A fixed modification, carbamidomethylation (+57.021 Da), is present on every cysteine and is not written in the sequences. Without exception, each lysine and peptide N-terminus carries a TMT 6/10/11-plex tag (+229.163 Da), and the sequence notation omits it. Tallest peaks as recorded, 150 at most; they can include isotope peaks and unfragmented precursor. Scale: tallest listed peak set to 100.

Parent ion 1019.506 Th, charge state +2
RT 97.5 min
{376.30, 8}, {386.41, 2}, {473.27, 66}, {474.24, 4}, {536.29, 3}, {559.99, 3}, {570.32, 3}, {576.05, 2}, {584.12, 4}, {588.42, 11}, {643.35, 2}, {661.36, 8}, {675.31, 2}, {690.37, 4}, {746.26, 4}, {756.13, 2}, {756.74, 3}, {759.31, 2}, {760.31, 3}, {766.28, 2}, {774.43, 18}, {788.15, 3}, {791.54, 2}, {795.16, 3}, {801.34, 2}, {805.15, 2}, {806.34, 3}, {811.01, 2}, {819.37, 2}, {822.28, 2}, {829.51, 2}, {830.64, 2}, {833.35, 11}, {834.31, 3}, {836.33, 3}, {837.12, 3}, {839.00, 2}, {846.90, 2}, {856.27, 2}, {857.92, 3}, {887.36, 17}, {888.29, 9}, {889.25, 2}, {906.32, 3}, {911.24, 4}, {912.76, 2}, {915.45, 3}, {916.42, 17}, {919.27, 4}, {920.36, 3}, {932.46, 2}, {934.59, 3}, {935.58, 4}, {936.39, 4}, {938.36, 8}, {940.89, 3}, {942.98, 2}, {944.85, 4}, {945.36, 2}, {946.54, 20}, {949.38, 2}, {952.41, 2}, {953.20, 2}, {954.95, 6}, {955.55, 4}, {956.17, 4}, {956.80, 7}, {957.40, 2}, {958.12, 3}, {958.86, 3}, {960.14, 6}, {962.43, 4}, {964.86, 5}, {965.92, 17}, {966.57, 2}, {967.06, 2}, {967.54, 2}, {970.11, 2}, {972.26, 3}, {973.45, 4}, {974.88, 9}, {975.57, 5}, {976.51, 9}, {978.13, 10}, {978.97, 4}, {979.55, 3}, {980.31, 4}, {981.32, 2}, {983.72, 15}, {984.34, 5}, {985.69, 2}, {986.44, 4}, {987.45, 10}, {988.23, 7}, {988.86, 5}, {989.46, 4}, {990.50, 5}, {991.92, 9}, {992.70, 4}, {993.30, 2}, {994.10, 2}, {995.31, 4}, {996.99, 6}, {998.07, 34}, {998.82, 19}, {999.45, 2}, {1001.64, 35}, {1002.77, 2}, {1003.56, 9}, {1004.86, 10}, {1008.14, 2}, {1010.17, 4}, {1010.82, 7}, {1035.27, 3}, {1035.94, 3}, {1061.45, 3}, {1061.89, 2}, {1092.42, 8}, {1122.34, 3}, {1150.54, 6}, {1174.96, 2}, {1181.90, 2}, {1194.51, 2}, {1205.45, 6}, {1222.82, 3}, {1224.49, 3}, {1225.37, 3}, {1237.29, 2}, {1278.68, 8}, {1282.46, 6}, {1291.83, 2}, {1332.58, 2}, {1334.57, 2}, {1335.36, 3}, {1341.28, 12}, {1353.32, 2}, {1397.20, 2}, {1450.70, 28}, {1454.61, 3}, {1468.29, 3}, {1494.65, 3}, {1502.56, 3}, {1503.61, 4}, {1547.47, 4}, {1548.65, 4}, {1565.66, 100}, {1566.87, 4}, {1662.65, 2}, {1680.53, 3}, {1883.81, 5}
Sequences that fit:
- QWCEIGFQGDDPK 0.99
Chemical formula: C85[13C]8H138N20[15N]2O27S
Backbone bonds with an ion: 9 of 12
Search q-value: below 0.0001
Protein match: ELMO domain-containing protein 1 (Elmod1, Q3V1U8)
Position in protein: 158-170
Organism: Mus musculus
Fragment matches: b11 = 1565.66, y2 = 473.27, b10 = 1450.70, b5 = 946.54, b4 = 833.35, y3 = 588.42, b6 = 1003.56, y1 = 376.30, b8 = 1278.68, b7 = 1150.54, b11-17 = 1548.65, b6-17 = 986.44, y2 M+1 = 474.24, y5 = 760.31, y3-18 = 570.32, b4 M+1 = 834.31, y11 = 1494.65

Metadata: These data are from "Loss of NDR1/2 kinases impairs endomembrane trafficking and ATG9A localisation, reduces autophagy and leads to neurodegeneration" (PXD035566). In terms of species, the sample is from Mus musculus. Sample details: strain: C57BL/6J background; material: hippocampus; time: postnatal day 20; extract: total proteome (phospho-enrichment flow-through), high-pH reversed-phase fraction; tmt mix: 5 control and 5 Ndr1/2 double knockout hippocampi; fraction: high-pH fraction 4. Enzyme: trypsin. The spectra come from Orbitrap Eclipse, and fragmentation was by CID. Fragments were measured at unit resolution, so match them within 0.5 m/z.